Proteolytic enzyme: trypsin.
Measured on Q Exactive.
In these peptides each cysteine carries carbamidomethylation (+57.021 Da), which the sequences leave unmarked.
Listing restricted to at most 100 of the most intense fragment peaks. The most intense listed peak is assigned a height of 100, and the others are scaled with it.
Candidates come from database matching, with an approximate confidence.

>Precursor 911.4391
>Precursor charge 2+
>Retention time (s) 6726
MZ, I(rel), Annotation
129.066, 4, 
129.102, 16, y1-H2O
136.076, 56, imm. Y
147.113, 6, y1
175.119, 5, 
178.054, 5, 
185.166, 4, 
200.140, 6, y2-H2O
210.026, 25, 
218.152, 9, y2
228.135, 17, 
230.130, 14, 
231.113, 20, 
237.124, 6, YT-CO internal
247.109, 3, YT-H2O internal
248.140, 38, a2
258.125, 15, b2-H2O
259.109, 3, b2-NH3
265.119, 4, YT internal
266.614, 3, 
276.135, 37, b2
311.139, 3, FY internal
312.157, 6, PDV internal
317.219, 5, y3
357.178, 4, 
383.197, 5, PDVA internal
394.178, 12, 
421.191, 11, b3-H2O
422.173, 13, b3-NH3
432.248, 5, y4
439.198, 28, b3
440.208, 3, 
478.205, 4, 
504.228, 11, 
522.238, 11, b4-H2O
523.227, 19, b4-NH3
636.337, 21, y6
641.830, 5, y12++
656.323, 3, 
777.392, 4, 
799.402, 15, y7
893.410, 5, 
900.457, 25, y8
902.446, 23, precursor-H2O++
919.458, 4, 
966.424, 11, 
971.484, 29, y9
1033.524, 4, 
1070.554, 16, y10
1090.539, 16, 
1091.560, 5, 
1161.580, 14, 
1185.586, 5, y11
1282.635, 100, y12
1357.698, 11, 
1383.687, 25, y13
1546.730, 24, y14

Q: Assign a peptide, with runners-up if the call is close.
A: QFYTPDVATYGFDVAK (firm)